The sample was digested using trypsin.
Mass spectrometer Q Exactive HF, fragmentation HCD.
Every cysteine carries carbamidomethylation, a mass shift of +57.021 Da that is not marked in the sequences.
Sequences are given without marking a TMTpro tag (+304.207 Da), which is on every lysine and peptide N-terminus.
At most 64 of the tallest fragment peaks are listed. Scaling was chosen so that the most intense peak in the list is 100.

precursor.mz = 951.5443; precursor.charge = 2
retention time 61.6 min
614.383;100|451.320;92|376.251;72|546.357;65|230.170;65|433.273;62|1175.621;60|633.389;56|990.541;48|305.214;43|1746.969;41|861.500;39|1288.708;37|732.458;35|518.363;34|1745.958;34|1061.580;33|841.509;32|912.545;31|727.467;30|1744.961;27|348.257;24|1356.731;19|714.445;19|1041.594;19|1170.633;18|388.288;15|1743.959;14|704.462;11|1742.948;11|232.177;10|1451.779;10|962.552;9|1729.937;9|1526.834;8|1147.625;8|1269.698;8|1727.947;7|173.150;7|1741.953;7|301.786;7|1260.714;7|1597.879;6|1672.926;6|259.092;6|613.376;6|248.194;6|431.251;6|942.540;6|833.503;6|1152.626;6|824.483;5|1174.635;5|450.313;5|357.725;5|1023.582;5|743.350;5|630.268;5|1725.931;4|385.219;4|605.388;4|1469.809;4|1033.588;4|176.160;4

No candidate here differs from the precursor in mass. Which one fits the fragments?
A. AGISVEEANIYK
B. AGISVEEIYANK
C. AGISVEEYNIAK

The answer is AGISVEEANIYK, option A. b and y ions matched in the spectrum: 22 for A, 16 for B and 16 for C.

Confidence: almost certain
Interpreted peaks: 259.092 (EE internal), 305.214 (whole tag), 348.257 (a(1)), 376.251 (b(1)), 433.273 (b(2)), 451.320 (y(1)), 518.363 (a(3)), 546.357 (b(3)), 614.383 (y(2)), 633.389 (b(4)), 704.462 (a(5)), 714.445 (b(5)-H2O), 727.467 (y(3)), 732.458 (b(5)), 824.483 (y(4)-NH3), 833.503 (a(6)), 841.509 (y(4)), 861.500 (b(6)), 912.545 (y(5)), 942.540 (p-H2O 2+), 962.552 (a(7)), 990.541 (b(7)), 1023.582 (y(6)-H2O), 1033.588 (a(8)), 1041.594 (y(6)), 1061.580 (b(8)), 1147.625 (a(9)), 1152.626 (y(7)-H2O), 1170.633 (y(7)), 1175.621 (b(9)), 1260.714 (a(10)), 1269.698 (y(8)), 1288.708 (b(10)), 1356.731 (y(9)), 1451.779 (b(11)), 1469.809 (y(10)), 1526.834 (y(11))